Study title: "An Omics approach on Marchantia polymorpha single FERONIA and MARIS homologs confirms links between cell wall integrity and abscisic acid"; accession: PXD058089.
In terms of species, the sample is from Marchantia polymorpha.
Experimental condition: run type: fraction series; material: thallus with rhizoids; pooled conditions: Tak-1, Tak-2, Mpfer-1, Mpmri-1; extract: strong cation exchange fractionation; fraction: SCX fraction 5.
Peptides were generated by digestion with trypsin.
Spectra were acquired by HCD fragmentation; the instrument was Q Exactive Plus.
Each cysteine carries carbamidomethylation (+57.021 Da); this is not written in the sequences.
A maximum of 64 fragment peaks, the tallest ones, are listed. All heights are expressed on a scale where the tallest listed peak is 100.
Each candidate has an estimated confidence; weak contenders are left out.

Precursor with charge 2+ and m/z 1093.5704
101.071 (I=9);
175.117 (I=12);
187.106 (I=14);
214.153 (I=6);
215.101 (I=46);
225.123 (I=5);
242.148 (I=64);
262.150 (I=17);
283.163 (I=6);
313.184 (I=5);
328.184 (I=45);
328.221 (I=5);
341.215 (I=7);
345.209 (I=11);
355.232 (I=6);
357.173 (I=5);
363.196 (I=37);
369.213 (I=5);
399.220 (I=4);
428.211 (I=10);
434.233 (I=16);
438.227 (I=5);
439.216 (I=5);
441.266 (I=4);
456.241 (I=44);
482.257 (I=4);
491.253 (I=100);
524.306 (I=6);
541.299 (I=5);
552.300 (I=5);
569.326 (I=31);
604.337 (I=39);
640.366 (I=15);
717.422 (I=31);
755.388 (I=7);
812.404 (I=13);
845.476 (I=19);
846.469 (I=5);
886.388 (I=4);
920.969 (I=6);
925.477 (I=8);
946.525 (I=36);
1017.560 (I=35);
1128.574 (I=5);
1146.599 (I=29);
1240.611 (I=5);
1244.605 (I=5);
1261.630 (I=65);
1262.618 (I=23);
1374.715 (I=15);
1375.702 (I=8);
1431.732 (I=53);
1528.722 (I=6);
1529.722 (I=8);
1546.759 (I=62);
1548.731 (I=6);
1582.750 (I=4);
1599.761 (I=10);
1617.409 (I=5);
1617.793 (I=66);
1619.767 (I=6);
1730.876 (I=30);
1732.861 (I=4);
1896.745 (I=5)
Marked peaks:
m/z 101.071: immonium Q
m/z 175.117: y1
m/z 187.106: a2
m/z 214.153: internal LQ-CO
m/z 215.101: b2
m/z 242.148: internal LQ
m/z 262.150: y2
m/z 313.184: internal QLA
m/z 328.184: b3
m/z 341.215: internal VLQ
m/z 355.232: internal LQL
m/z 357.173: internal LADG
m/z 363.196: y3
m/z 428.211: internal QLAD
m/z 434.233: y4
m/z 438.227: b4-H2O
m/z 439.216: b4-NH3
m/z 456.241: b4
m/z 491.253: y5
m/z 552.300: b5-NH3
m/z 569.326: b5
m/z 604.337: y6
m/z 640.366: b6
m/z 717.422: y7
m/z 755.388: b7
m/z 812.404: b8
m/z 845.476: y8
m/z 920.969: y18-H2O^2
m/z 946.525: y9
m/z 1017.560: y10
m/z 1146.599: y11
m/z 1244.605: y12-NH3
m/z 1261.630: y12
m/z 1374.715: y13
m/z 1431.732: y14
m/z 1529.722: y15-NH3
m/z 1546.759: y15
m/z 1617.793: y16
m/z 1730.876: y17
Peptide call: DVLQLADGLDEATQLLGATSR
Estimated confidence: firm, 99%
Other candidates: nothing close
Calculated monoisotopic mass: 2185.1226 Da
Share of listed intensity explained: 86%
Cleavages seen: 19 of 20
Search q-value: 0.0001
From protein: Nicastrin (Mp_3g24730, A0AAF6B4G0)
Location: 297-317
Neutral mass: 2185.126 Da
Stretches of unproven order: D1-V2